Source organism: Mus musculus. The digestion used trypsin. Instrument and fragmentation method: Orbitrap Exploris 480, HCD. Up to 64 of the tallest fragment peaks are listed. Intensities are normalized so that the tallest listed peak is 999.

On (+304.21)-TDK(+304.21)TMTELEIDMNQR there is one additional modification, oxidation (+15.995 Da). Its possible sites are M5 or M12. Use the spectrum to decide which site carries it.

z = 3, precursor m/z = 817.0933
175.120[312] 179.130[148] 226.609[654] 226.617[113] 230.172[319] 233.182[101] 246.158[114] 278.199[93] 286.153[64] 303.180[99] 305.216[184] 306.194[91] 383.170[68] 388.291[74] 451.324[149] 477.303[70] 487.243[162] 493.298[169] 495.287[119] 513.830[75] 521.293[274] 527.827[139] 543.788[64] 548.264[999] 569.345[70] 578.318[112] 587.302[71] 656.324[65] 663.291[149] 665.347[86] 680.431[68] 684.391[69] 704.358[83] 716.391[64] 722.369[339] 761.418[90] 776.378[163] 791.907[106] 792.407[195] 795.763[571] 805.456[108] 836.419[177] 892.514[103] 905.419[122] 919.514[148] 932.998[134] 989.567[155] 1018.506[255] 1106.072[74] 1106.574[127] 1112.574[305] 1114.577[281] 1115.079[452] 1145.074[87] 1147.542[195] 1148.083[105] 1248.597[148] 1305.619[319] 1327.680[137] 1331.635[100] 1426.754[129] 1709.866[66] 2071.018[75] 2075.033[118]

Localized to M5: (+304.21)-TDK(+304.21)TM(+15.99)TELEIDMNQR. y(4) at 548.264, y(8) at 1018.506 and y(9) at 1147.542 can be explained by M5 but not by M12.

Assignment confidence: near certain
Identified fragments:
- y(1), 175.12
- y(2)-NH3, 286.15
- y(2), 303.18
- cleaved tag, 305.22
- b(3)++, 477.30
- a(2), 493.30
- b(2), 521.29
- b(4)++, 527.83
- y(4), 548.26
- y(5), 663.29
- b(7)++, 716.39
- y(6), 776.38
- p-CH4SO+++, 795.76
- y(7), 905.42
- y(8), 1018.51
- y(9), 1147.54
- y(10), 1248.60
- y(11)-CH4SO, 1331.64